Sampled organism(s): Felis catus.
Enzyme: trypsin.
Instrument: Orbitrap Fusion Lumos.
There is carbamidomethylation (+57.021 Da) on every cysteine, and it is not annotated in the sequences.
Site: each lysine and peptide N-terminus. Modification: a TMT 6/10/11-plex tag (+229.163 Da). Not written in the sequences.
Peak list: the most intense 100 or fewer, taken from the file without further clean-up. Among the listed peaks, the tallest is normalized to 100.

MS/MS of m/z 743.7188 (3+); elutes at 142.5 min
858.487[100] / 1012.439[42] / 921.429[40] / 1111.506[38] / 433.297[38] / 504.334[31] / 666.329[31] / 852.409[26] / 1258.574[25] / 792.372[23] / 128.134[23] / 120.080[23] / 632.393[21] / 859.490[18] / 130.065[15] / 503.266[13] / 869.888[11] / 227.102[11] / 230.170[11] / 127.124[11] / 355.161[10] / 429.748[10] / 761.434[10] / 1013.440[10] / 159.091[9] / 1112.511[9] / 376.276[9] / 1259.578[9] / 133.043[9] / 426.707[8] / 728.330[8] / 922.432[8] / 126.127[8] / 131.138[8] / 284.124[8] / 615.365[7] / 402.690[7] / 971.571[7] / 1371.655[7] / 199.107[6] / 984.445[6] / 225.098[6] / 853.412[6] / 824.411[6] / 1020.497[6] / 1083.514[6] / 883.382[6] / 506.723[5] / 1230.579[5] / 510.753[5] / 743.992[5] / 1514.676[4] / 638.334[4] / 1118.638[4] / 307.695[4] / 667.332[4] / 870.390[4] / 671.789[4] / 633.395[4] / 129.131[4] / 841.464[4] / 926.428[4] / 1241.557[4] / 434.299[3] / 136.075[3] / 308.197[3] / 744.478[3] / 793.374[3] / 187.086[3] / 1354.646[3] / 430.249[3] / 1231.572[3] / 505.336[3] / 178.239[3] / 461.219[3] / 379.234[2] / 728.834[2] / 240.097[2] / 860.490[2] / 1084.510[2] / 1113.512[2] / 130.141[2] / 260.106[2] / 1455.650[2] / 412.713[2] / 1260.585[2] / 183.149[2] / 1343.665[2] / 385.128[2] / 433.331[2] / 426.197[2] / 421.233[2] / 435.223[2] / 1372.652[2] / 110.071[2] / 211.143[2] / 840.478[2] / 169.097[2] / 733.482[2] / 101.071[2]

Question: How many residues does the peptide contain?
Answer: Number of residues: 15.

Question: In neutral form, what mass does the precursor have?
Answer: Multiplying (m/z − 1.00728) by 3 gives a neutral mass of 2228.135 Da.

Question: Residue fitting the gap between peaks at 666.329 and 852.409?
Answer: The gap equals 186.080 and corresponds to tryptophan (W), which has a residue mass of 186.079.

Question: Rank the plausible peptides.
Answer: SGEYWCVFLPEQAGK
Assignment confidence: almost certain

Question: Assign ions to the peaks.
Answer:
101.071,imm(Q)
120.080,imm(F)
126.127,reporter ion
127.124,reporter ion
128.134,reporter ion
129.131,reporter ion
130.141,reporter ion
131.138,reporter ion
133.043,imm(C(cam))
136.075,imm(Y)
159.091,imm(W)
183.149,int LP-CO
199.107,int PE-CO
211.143,int LP
227.102,int PE
230.170,whole tag
260.106,int CV
355.161,int PEQ
376.276,y1
421.233,y6-NH3++
426.197,int PEQA
429.748,y6++
430.249,y6++ 13C
433.297,y2
434.299,y2 13C
503.266,b3
504.334,y3
505.336,y3 13C
615.365,y4-NH3
632.393,y4
633.395,y4 13C
638.334,a4
666.329,b4
667.332,b4 13C
761.434,y5
824.411,a5
840.478,y6-H2O
841.464,y6-NH3
852.409,b5
853.412,b5 13C
858.487,y6
859.490,y6 13C
860.490,y6 13C2
971.571,y7
984.445,a6
1012.439,b6
1013.440,b6 13C
1083.514,a7
1084.510,a7 13C
1111.506,b7
1112.511,b7 13C
1113.512,b7 13C2
1118.638,y8
1230.579,a8
1231.572,a8 13C
1258.574,b8
1259.578,b8 13C
1260.585,b8 13C2
1343.665,a9
1371.655,b9
1372.652,b9 13C

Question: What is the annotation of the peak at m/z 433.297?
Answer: At m/z 433.297: y2, corresponding to the last 2 residues (GK), charge 1+.

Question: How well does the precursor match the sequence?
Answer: The theoretical value, m/z 743.7187, yields a relative error of +0.2 ppm.